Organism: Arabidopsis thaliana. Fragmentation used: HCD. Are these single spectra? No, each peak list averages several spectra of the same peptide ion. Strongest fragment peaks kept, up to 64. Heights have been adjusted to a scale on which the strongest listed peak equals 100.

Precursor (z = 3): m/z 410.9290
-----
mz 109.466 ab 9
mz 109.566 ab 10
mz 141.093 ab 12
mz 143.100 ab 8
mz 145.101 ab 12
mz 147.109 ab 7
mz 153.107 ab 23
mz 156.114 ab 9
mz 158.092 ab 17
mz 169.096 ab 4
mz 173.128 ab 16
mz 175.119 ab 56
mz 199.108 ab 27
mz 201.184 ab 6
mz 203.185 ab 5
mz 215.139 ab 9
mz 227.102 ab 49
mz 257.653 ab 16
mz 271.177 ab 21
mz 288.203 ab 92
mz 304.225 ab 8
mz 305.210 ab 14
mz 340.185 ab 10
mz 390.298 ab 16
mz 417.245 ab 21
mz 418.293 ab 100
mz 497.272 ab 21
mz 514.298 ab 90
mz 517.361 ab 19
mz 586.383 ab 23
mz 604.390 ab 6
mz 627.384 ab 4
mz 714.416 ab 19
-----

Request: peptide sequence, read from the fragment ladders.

In neutral form, the 3+ precursor at m/z 410.9290 has a mass of 1229.765 Da.

From a start of water plus a proton (19.018), the y ions read from the C-terminal end:
y1 175.119: +156.101 = R
y2 288.203: +113.084 = L/I
y3 417.245: +129.042 = E
y4 514.298: +97.053 = P
y5 627.384: +113.086 = L/I
y6 714.416: +87.032 = S
From the last y ion to the whole peptide (MH+): 516.36 = a gap consistent with L/I + V, after taking off the terminal +304.21

b series from the N-terminal end, starting value H+ (1.007):
b1 418.293: +417.286 = L/I with the terminal +304.21
b2 517.361: +99.068 = V
b3 604.390: +87.029 = S

Matched to (itraq8)-LVSLPEIR, 1229.765 Da calc. The ladders do not distinguish L from I.

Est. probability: 99%
Ion assignments: 418.29 is b1, 288.20 is y2, 514.30 is y4, 175.12 is y1, 227.10 is int PE, 199.11 is int PE-CO, 586.38 is b3-H2O, 271.18 is y2-NH3, 417.25 is y3, 497.27 is y4-NH3, 517.36 is b2, 714.42 is y6, 158.09 is y1-NH3, 390.30 is a1, 257.65 is y4++, 305.21 is whole tag, 340.19 is int LPE, 604.39 is b3, 627.38 is y5